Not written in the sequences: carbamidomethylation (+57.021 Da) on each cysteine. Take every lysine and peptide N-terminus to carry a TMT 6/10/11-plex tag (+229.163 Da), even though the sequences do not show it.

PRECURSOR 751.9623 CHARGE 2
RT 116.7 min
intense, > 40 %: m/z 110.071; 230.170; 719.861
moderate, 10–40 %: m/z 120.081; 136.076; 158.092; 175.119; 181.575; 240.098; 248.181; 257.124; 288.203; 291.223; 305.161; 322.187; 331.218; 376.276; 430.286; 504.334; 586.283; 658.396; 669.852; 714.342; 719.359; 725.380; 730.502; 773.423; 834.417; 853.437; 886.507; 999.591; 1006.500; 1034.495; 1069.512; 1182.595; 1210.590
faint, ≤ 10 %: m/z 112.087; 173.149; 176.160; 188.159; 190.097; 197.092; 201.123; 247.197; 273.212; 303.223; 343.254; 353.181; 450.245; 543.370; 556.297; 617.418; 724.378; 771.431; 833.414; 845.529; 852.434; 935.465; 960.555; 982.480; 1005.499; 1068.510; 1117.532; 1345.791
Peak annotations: 376.276 (y1), 504.334 (y2), 617.418 (y3), 730.502 (y4), 845.529 (y5), 960.555 (y6), 331.218 (b1), 430.286 (b2), 543.370 (b3), 658.396 (b4), 773.423 (b5), 886.507 (b6), 999.591 (b7), 303.223 (a1), 230.170 (cleaved tag)
Interpretation: TVIDDLIQK
Estimated confidence: near certain
Precursor mass error: -1.4 ppm | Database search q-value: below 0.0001 | Protein: Cytoplasmic dynein 2 heavy chain 1 (Dync2h1, Q45VK7) | Protein positions: 917-925 | Observed mass: 1501.910 Da | Order not shown by the fragments: none

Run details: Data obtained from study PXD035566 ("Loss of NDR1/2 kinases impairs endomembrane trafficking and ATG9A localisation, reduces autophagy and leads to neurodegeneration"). Sample species: Mus musculus. The study asks how loss of the kinases NDR1 and NDR2 in neurons affects brain proteostasis, endocytosis and autophagy. Hippocampi from five neuron-specific Ndr1/2 double knockout mice and five control littermates at postnatal day 20 were TMT 10-plex labelled and analysed for total proteome and phosphoproteome. Only two runs are deposited: one high-pH fraction of the total proteome acquired with two fragmentation methods. Conditions of this sample: strain: C57BL/6J background; material: hippocampus; time: postnatal day 20; extract: total proteome (phospho-enrichment flow-through), high-pH reversed-phase fraction; tmt mix: 5 control and 5 Ndr1/2 double knockout hippocampi; fraction: high-pH fraction 4. Peptides were generated by digestion with trypsin. For these measurements the instrument was Orbitrap Eclipse and fragmentation was done by HCD.